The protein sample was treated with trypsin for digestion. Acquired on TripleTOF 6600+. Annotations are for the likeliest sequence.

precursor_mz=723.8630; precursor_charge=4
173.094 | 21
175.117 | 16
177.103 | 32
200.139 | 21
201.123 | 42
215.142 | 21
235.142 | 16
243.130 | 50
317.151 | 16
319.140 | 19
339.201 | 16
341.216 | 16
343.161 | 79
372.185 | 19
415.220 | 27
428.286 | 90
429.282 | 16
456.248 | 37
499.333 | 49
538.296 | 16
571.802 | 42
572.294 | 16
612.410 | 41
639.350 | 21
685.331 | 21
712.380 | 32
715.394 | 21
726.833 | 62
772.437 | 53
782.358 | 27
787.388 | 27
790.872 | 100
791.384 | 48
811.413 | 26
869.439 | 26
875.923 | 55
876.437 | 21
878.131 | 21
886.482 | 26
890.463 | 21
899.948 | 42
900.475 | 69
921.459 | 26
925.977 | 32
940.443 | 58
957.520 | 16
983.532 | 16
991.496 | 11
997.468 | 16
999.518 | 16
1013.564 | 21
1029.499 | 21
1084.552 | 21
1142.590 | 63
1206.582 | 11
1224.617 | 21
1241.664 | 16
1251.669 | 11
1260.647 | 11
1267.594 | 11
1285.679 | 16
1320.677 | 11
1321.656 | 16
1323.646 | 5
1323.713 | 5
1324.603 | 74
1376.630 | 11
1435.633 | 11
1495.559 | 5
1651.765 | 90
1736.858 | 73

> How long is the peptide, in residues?
25 residues.

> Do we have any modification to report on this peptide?
Nope.

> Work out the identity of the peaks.
175.117 → y1
200.139 → internal KA
215.142 → a2
243.130 → b2
571.802 → b10++
712.380 → b13-NH3++
726.833 → y12++
782.358 → y13-NH3++
787.388 → b7
790.872 → y13++
875.923 → y15++
900.475 → b8
940.443 → y16++
991.496 → y8
1013.564 → b9
1142.590 → b10
1224.617 → b11-NH3
1241.664 → b11
1267.594 → y10
1324.603 → y11
1435.633 → y12-NH3
1651.765 → y14

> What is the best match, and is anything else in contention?
LEESKAELLEVAQQGFEEARETETR (very strong, 99%)

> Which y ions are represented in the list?
y1, y8, y10, y11, y12, y13, y14, y15 and y16.

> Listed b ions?
b2, b7, b8, b9, b10 and b11.

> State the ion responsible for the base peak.
At m/z 790.872: y13++, corresponding to the last 13 residues (QQGFEEARETETR), charge 2+.